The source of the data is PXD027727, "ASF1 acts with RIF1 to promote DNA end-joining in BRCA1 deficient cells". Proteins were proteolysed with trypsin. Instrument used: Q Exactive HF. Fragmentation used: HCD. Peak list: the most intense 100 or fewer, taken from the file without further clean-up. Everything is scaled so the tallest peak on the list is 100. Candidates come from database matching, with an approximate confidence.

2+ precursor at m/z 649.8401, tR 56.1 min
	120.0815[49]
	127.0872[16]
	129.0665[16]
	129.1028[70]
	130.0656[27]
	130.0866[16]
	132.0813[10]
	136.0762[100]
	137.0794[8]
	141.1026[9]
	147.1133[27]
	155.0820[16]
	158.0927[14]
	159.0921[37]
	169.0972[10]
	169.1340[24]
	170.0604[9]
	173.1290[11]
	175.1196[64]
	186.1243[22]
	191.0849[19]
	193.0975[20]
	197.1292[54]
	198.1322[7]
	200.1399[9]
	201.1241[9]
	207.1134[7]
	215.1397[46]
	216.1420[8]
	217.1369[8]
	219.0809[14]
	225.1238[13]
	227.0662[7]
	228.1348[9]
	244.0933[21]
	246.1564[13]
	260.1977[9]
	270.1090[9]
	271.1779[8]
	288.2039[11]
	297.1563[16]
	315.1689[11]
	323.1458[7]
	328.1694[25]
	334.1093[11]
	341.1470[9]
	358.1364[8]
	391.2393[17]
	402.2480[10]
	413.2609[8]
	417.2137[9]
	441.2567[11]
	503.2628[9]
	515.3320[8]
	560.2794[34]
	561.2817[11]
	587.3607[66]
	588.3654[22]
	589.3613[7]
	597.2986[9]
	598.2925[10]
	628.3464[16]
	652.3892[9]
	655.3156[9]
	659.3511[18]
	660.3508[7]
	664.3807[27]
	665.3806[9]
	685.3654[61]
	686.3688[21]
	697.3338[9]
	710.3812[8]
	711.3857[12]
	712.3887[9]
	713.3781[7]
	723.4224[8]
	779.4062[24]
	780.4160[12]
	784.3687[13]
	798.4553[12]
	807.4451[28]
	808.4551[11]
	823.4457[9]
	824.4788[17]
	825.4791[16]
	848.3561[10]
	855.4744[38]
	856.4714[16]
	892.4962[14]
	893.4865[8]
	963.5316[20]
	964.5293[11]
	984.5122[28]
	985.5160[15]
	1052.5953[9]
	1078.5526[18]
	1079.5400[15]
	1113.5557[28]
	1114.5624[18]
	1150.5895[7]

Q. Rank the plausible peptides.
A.
#1 GKEEGIGPENLR | secure

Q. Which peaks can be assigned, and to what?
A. 175.1196 = y1 +R, 288.2039 = y2 +L, 402.2480 = y3 +N, 628.3464 = y5 +PE, 685.3654 = y6 +G, 798.4553 = y7 +I, 855.4744 = y8 +G, 984.5122 = y9 +E, 1113.5557 = y10 +E, 186.1243 = b2 +GK, 315.1689 = b3 +E, 158.0927 = y1-NH3, 271.1779 = y2-NH3, 169.0972 = b2-NH3, 297.1563 = b3-H2O, 228.1348 = int GIG, 341.1470 = int PEN, 686.3688 = y6 isotope, 856.4714 = y8 isotope, 985.5160 = y9 isotope, 1114.5624 = y10 isotope

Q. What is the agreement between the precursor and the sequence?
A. The error is +2.3 ppm relative to the theoretical m/z of 649.8386.

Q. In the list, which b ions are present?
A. b2 and b3.

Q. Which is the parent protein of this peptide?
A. Acetyl-CoA carboxylase 1 (ACACA, Q13085), residues 1787 to 1798.